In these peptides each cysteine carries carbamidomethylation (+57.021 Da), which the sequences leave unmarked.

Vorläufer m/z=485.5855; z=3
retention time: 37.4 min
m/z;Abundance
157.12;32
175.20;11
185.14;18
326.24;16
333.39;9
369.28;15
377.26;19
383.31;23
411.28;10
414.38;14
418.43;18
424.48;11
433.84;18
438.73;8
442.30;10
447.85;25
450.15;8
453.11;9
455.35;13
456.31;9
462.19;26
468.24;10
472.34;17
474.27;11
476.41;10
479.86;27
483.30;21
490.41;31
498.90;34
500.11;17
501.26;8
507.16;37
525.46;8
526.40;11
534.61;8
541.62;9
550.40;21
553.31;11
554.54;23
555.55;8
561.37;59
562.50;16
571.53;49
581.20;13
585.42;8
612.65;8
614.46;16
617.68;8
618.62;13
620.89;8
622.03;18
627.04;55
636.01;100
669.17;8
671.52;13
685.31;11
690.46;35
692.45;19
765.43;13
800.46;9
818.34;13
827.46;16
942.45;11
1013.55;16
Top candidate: ALEKADHEALAMR
Reliability: almost certain, 99%
Other contenders: none
Modifications: none
Monoisotopic mass: 1453.7347 Da
Error: -0.1 ppm
Cleavages seen: 11 of 12
From protein: Endoplasmic reticulum transmembrane protein (BCAP31, A0A6J0TJQ0)
Position in protein: 202-214
Precursor neutral mass: 1453.735 Da
Order not fixed by the main ion series: A11-M12
Peak labels:
m/z 157.12: y1-H2O+ or a2+
m/z 175.20: y1+
m/z 185.14: b2+
m/z 377.26: y3+
m/z 383.31: b7++
m/z 414.38: y7++
m/z 438.73: b8-H2O++
m/z 442.30: b4+
m/z 447.85: b8++
m/z 474.27: b9-H2O++
m/z 479.86: precursor-H2O+++
m/z 483.30: b9++
m/z 490.41: y4+
m/z 507.16: y9++
m/z 561.37: y5+
m/z 562.50: y5+ isotope
m/z 571.53: y10++
m/z 627.04: y11-H2O++
m/z 636.01: y11++
m/z 690.46: y6+
m/z 692.45: y12++
m/z 765.43: b7+
m/z 827.46: y7+
m/z 942.45: y8+
m/z 1013.55: y9+

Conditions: Taxon: Pogona vitticeps. Digestion of the proteins employed trypsin. Mass spectrometer: Orbitrap Fusion Lumos. The fragment scans are low resolution (about ±0.5 m/z).